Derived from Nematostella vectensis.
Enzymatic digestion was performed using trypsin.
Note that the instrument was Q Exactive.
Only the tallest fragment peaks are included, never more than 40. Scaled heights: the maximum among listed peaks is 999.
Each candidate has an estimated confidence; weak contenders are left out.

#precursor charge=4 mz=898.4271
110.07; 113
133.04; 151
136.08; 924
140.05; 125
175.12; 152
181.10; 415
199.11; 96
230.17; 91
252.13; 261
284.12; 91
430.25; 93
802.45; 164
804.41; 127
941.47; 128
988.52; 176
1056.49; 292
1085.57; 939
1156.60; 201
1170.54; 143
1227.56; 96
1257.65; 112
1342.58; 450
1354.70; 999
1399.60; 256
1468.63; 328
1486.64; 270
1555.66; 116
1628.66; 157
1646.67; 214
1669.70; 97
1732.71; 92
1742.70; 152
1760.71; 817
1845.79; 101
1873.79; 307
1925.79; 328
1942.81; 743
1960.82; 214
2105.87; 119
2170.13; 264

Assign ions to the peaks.
175.12	y(1)
802.45	y(6)
988.52	y(8)
1085.57	y(9)
1156.60	y(10)
1257.65	y(11)
1354.70	y(12)
430.25	b(2)
804.41	b(5)
941.47	b(6)
1056.49	b(7)
1170.54	b(8)
1227.56	b(9)
1342.58	b(10)
1399.60	b(11)
1486.64	b(12)
1646.67	b(13)
1760.71	b(14)
1873.79	b(15)
1960.82	b(16)
1468.63	b(12)-H2O
1628.66	b(13)-H2O
1742.70	b(14)-H2O
1942.81	b(16)-H2O
2105.87	b(17)-H2O
1732.71	a(14)
1845.79	a(15)
181.10	PT-H2O internal
199.11	PT internal
284.12	PGE internal
110.07	imm(H)
133.04	imm(C(cam))
136.08	imm(Y)
230.17	tag ion

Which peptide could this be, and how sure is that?
[TMT6plex]-AEITC[Carbamidomethyl]HDNGDGSC[Carbamidomethyl]NISYLPTAPGEYTIHIR, probability 0.99

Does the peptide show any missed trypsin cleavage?
No.

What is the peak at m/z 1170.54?
The peak at m/z 1170.54 belongs to b(8), i.e. the first 8 residues (AEITCHDN), charge 1+.

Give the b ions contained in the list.
b2, b5, b6, b7, b8, b9, b10, b11, b12, b13, b14, b15 and b16.